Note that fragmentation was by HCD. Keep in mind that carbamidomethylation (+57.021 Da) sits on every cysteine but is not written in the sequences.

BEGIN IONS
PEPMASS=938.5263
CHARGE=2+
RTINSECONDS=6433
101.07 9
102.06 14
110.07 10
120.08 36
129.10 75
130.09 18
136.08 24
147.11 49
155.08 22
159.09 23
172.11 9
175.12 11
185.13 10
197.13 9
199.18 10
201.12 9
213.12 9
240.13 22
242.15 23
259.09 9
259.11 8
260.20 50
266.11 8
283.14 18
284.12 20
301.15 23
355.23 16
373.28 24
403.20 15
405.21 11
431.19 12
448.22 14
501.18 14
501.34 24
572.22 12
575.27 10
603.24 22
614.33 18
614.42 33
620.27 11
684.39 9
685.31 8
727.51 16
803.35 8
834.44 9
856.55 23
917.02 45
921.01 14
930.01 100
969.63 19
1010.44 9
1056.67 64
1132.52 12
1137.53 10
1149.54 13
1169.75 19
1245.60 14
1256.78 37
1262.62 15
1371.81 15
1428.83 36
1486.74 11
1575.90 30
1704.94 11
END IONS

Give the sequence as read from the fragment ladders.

A precursor at m/z 938.5263 with charge 2+ means a neutral mass of 1875.038 Da.

The y ladder begins at 19.018 (water plus a proton) and is read from the C-terminus:
y1 147.11: +128.09 = K
y2 260.20: +113.09 = L/I
y3 373.28: +113.08 = L/I
y4 501.34: +128.06 = Q
y5 614.42: +113.08 = L/I
y6 727.51: +113.09 = L/I
y7 856.55: +129.04 = E
y8 969.63: +113.08 = L/I
y9 1056.67: +87.04 = S
y10 1169.75: +113.08 = L/I
y11 1256.78: +87.03 = S
y12 1371.81: +115.03 = D
y13 1428.83: +57.02 = G
y14 1575.90: +147.07 = F
y15 1704.94: +129.04 = E
From the last y ion to the whole peptide (MH+): 171.11 = K with the terminal +43.01

b ladder (N-terminus first), start = proton (1.007):
b1 172.11: +171.10 = K with the terminal +43.01
b2 301.15: +129.04 = E
b3 448.22: +147.07 = F
b5 620.27: +172.05 = possibly D + G
b ion 1149.54: +529.27 = an unread stretch
b ion 1262.62: +113.08 = L/I

Peptide: (carb)-KEFGDSLSLEILQIIK | calculated mass: 1875.035 Da. Telling L from I takes more than these masses.

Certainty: 99%
Peaks accounted for: 101.07 Q immonium | 102.06 E immonium | 120.08 F immonium | 129.10 y_1-H2O | 130.09 y_1-NH3 | 147.11 y_1 | 172.11 b_1 | 201.12 internal SL | 242.15 internal LQ | 260.20 y_2 | 283.14 b_2-H2O | 284.12 b_2-NH3 | 301.15 b_2 | 355.23 internal ILQ | 373.28 y_3 | 431.19 b_3-NH3 | 448.22 b_3 | 501.34 y_4 | 575.27 b_10^2 | 603.24 b_5-NH3 | 614.42 y_5 | 620.27 b_5 | 727.51 y_6 | 803.35 b_7-NH3 | 856.55 y_7 | 930.01 p-NH3^2 | 969.63 y_8 | 1056.67 y_9 | 1132.52 b_10-NH3 | 1149.54 b_10 | 1169.75 y_10 | 1245.60 b_11-NH3 | 1256.78 y_11 | 1262.62 b_11 | 1371.81 y_12 | 1428.83 y_13 | 1486.74 b_13-NH3 | 1575.90 y_14 | 1704.94 y_15